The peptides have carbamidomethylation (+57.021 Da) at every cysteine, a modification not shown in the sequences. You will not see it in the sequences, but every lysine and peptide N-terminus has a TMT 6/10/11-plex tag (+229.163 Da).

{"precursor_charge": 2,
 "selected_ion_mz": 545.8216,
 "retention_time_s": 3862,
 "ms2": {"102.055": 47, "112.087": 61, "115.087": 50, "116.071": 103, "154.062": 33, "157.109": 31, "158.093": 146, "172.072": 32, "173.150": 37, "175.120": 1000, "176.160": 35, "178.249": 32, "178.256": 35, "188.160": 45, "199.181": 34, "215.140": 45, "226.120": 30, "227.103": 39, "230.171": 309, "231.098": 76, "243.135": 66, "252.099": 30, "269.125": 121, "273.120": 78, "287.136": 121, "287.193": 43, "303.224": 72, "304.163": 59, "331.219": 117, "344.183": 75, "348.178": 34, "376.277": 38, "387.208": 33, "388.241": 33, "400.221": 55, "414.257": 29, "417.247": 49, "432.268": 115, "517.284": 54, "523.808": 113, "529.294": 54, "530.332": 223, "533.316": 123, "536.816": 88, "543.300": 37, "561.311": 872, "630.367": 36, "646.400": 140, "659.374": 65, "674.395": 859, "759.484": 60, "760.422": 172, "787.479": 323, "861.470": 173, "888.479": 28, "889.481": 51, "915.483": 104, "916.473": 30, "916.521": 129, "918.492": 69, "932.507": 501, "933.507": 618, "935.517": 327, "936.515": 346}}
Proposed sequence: TTELIER (confidence 99%)
Modified residues: only the fixed ones
Explained intensity: 62%
Bonds covered: 6 of 6
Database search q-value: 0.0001
Source protein: C_GCAxxG_C_C family protein (Dhaf_1199, B8G142)
Location: 148-154
Organism: Desulfitobacterium hafniense
Precursor neutral mass: 1089.629 Da
Residues the ladder does not order: none
Annotated peaks: 175.12 (y1); 561.31 (b3); 674.40 (b4); 787.48 (b5); 230.17 (tag ion); 530.33 (y4); 760.42 (y6); 158.09 (y1-NH3); 646.40 (a4); 916.52 (b6); 533.32 (a3); 287.14 (y2-NH3); 331.22 (b1); 432.27 (b2); 536.82 (parent-H2O²⁺); 231.10 (internal-TE); 344.18 (internal-TEL); 303.22 (a1); 243.14 (internal-EL); 659.37 (y5); 112.09 (imm(R-NH3)); 759.48 (a5); 304.16 (y2); 400.22 (y3-NH3); 417.25 (y3); 102.06 (imm(E)); 215.14 (internal-EL-CO); 543.30 (b3-H2O); 157.11 (y1-H2O); 414.26 (b2-H2O)

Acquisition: The sample was taken from Desulfitobacterium hafniense DCB-2. The digest was prepared with trypsin. Which instrument and fragmentation? Orbitrap Fusion Lumos and HCD.